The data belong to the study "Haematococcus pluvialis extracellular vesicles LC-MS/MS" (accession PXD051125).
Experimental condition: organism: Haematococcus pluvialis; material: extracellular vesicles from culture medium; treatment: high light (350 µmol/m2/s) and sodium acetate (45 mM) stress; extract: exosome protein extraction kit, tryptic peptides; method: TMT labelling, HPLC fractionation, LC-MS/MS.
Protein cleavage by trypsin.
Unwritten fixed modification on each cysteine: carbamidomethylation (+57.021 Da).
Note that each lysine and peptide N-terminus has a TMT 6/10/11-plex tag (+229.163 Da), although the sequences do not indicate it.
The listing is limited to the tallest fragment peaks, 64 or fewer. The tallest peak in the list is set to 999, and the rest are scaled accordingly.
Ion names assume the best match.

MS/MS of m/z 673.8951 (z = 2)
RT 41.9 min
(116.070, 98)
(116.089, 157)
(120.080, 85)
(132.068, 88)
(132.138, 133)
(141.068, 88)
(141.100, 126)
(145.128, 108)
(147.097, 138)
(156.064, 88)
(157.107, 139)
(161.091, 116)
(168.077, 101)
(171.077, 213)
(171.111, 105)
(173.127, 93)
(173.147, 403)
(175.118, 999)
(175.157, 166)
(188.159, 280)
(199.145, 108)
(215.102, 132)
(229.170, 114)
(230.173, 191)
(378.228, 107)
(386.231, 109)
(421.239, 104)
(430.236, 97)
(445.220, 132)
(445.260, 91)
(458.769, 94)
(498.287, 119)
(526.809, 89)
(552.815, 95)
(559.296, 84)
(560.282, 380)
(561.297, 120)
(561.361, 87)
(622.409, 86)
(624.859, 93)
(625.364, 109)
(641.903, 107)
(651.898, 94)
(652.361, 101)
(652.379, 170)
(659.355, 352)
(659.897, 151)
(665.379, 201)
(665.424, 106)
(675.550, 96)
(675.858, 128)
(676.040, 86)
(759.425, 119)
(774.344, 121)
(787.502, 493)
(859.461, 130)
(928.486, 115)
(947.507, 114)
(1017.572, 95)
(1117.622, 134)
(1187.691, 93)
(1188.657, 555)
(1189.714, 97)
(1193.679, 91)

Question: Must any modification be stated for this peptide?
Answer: No reportable modification.

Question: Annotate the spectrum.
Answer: 175.118: y1; 787.502: y7; 560.282: b3; 659.355: b4; 665.379: prec-NH3++; 157.107: y1-H2O; 928.486: b7-H2O; 445.260: b2

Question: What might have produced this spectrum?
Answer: TNDVVTSLLR
Conf.: near certain
Alternative assignments: none

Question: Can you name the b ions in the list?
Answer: b2, b3 and b4.

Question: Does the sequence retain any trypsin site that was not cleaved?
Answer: Missed sites: 0.